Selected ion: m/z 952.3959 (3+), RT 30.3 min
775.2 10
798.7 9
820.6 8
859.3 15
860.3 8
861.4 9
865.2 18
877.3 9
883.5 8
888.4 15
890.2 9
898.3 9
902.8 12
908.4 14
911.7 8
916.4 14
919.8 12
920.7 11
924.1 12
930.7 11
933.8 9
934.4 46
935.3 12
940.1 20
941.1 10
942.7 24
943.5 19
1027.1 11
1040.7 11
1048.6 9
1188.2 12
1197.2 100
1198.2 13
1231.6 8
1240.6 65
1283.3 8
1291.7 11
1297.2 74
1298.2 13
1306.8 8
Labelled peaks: 775.2 is y8+, 898.3 is y18++, 1027.1 is y21++ +AAD, 1197.2 is y24++ +PDQ, 1240.6 is y25++ +S, 1297.2 is y26++ +L, 940.1 is b18++
Top hit: MMLSPDQAADSDHPSSAHSDPESLGGTD, 90%
Molecular formula: C114H175N33O49S2
Termini: one end was not made by the enzyme

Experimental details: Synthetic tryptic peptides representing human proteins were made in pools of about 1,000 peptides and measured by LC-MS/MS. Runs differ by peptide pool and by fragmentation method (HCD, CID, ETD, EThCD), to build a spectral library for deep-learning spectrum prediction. Experimental condition: run type: standard; material: synthetic tryptic peptide pool. Acquisition: CID on Orbitrap Fusion ETD. MS2 resolution: low (0.5 m/z tolerance). These are synthetic peptides, not a digest.